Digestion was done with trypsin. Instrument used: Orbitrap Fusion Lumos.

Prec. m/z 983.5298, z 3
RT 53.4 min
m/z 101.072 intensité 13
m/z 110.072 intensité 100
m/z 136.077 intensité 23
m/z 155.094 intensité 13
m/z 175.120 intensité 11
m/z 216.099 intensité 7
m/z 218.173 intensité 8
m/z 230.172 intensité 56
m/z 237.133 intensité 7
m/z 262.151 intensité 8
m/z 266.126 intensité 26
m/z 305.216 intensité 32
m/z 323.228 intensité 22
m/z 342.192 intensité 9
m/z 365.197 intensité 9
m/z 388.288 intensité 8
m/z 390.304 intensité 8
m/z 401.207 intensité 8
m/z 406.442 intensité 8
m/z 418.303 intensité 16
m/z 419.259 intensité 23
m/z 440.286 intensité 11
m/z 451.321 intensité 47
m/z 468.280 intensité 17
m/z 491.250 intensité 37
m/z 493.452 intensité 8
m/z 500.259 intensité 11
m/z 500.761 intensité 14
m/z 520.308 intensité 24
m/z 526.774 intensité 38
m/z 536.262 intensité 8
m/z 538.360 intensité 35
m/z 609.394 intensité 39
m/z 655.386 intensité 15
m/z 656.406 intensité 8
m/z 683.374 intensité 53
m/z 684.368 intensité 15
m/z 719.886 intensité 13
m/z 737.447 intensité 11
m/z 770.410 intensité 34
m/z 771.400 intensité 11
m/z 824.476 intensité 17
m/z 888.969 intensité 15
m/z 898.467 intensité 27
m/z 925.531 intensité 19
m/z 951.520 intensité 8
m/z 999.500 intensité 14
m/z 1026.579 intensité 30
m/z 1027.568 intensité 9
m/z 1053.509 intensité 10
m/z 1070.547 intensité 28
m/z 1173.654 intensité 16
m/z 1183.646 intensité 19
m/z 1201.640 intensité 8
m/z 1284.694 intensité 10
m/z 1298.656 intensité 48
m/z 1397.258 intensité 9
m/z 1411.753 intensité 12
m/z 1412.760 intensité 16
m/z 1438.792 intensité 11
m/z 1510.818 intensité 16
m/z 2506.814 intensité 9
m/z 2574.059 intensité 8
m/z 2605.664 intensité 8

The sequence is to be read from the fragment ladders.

Neutral precursor mass: 2947.568 Da, from m/z 983.5298 at charge 3+.

y ladder as read from the C-terminus, with water plus a proton (19.018) as the base:
y1 451.321: +432.303 = K(+304.21)
y2 538.360: +87.039 = S
y3 609.394: +71.034 = A
y4 737.447: +128.053 = Q
y5 824.476: +87.029 = S
y6 925.531: +101.055 = T
y7 1026.579: +101.048 = T
y8 1173.654: +147.075 = F
From the final y ion to the full peptide (MH+): 1774.92 = a gap (residues unknown)

b ions in order from the N-terminus, measured from a proton (1.007):
b1 419.259: +418.252 = N with the terminal +304.21
b2 520.308: +101.049 = T
b3 683.374: +163.066 = Y
b4 770.410: +87.036 = S
b5 898.467: +128.057 = Q
b6 999.500: +101.033 = T
b7 1070.547: +71.047 = A
b8 1183.646: +113.099 = L/I
b9 1298.656: +115.010 = D
b10 1411.753: +113.097 = L/I
b11 1510.818: +99.065 = V

Across the two ladders, b 1510.818 to the complement of y 1173.654: 265.11 = a gap that fits H + Q (order open)

That gives (tmtpro)-NTYSQTALDLV[gap 265.11]FTTSQASK(tmtpro); these steps do not settle the rest. Mass does not tell L from I, so L stands for either.

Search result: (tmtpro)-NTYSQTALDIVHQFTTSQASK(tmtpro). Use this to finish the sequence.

- HQ: calculated 265.117, observed 265.11
Its calculated mass is 2947.554 Da, and the precursor gives 2947.568.

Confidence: 99%
Assignments:
H immonium 110.072
b3+ 683.374
b9+ 1298.656
y1+ 451.321
y3+ 609.394
y2+ 538.360
b4+ 770.410
cleaved tag 305.216
y7+ 1026.579
b7+ 1070.547
b5+ 898.467
int HQ 266.126
b2+ 520.308
b1+ 419.259
Y immonium 136.077
y6+ 925.531
b8+ 1183.646
y5+ 824.476
b11+ 1510.818
b10+ isotope 1412.760
y8+ 1173.654
a3+ 655.386
b6+ 999.500
y10++ 719.886
Q immonium 101.072
b10+ 1411.753
y10+ 1438.792
y4+ 737.447
y9-NH3+ 1284.694
b7-NH3+ 1053.509
int VHQ 365.197
int TALD 401.207
int SQ 216.099
int VH 237.133